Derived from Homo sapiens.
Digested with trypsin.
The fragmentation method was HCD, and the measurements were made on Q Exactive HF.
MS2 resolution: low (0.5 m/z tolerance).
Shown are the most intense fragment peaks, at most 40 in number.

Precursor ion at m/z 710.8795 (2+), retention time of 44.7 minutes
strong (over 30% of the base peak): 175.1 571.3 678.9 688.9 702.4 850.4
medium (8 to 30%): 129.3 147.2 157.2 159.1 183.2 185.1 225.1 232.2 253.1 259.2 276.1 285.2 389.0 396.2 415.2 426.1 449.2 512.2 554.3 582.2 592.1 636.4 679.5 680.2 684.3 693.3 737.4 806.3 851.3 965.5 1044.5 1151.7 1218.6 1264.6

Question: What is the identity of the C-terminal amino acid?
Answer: That is arginine (R).

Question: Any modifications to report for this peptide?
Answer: No modifications to list.

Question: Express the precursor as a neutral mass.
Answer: 1419.744 Da, calculated as (m/z − 1.00728) × 2.

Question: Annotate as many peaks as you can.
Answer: 175.1 y_1, 276.1 y_2, 636.4 y_6, 737.4 y_7, 850.4 y_8, 965.5 y_9, 1151.7 y_10, 1264.6 y_11, 571.3 b_4, 684.3 b_5, 1044.5 b_9, 157.2 y_1-H2O, 259.2 y_2-NH3, 253.1 b_2-NH3, 554.3 b_4-NH3, 129.3 a_1, 1218.6 a_11, 159.1 imm W, 851.3 y_8 isotope

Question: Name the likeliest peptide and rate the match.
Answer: RLWDLTTGTTTR
Probability correct: 99%

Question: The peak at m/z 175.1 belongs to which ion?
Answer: That peak, m/z 175.1, is y_1: the last residue (R), charge 1+.

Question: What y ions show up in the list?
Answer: y1, y2, y6, y7, y8, y9, y10 and y11.